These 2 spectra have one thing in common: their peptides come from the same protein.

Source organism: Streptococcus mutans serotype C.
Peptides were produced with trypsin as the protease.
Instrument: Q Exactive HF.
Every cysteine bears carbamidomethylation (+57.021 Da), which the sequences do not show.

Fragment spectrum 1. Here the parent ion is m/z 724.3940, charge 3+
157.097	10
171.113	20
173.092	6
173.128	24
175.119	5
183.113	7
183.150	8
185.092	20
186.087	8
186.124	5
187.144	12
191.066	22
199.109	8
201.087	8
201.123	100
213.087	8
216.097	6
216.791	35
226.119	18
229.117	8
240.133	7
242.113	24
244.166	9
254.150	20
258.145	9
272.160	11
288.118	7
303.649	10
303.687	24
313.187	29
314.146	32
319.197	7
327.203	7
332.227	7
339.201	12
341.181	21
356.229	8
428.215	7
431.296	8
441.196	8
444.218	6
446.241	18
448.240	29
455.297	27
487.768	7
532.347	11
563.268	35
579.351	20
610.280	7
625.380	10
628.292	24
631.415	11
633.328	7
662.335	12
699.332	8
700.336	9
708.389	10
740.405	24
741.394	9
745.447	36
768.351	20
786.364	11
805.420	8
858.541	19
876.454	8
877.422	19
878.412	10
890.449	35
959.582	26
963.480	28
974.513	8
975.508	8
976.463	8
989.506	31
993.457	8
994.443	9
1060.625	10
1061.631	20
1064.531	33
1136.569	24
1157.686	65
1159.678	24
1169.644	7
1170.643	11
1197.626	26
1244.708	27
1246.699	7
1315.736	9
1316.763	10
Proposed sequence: DLPSGVSAEASPTTINVTVGKK (good)
Annotation: {"332.227": "y3", "431.296": "y4", "532.347": "y5", "631.415": "y6", "745.447": "y7", "858.541": "y8", "959.582": "y9", "1060.625": "y10", "1157.686": "y11", "579.351": "y11^2+", "1244.708": "y12", "1315.736": "y13", "229.117": "b2", "201.123": "a2", "240.133": "int(VSA-H2O)", "242.113": "int(PSG)", "258.145": "int(VSA)", "288.118": "int(SAE)", "327.203": "int(INV)", "341.181": "int(PSGV)", "428.215": "int(PSGVS)"}

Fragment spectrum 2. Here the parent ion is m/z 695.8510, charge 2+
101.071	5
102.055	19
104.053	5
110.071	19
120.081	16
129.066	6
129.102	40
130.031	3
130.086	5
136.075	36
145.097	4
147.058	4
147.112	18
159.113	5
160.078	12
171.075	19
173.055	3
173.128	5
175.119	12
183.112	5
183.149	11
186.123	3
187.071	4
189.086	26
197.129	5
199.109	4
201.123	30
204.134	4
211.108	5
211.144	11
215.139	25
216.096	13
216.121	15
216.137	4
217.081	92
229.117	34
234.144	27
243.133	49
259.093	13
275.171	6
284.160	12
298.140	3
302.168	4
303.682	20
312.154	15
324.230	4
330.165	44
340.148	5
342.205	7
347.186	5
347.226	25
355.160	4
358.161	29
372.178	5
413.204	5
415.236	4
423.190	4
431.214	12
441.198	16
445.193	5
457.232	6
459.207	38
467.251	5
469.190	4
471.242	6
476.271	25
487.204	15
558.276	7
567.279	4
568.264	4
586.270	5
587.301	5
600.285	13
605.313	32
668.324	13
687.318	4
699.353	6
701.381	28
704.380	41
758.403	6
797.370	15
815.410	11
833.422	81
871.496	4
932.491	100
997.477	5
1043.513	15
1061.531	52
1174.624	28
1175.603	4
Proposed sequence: TDLEVEVEELSK (firm)
Annotation: {"147.112": "y1", "234.144": "y2", "347.226": "y3", "476.271": "y4", "605.313": "y5", "704.380": "y6", "833.422": "y7", "932.491": "y8", "1061.531": "y9", "1174.624": "y10", "217.081": "b2", "330.165": "b3", "459.207": "b4", "558.276": "b5", "687.318": "b6", "129.102": "y1-H2O", "130.086": "y1-NH3", "587.301": "y5-H2O", "815.410": "y7-H2O", "1043.513": "y9-H2O", "312.154": "b3-H2O", "441.198": "b4-H2O", "189.086": "a2", "302.168": "a3", "431.214": "a4", "173.128": "int(LS-CO)", "183.112": "int(LS-H2O)", "201.123": "int(LS)", "215.139": "int(LE-CO)", "229.117": "int(DL)", "243.133": "int(LE)", "259.093": "int(EE)", "340.148": "int(DLE-H2O)", "358.161": "int(DLE)", "372.178": "int(EEL)", "471.242": "int(LEVE)", "487.204": "int(EVEE)", "102.055": "imm E"}

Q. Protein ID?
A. YbbR-like domain-containing protein (IGS65_001510, A0AAX1K364).

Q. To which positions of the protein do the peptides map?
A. DLPSGVSAEASPTTINVTVGKK (117-138), TDLEVEVEELSK (224-235).

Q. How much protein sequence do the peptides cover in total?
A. The covered part amounts to 34 of 318 residues (11%).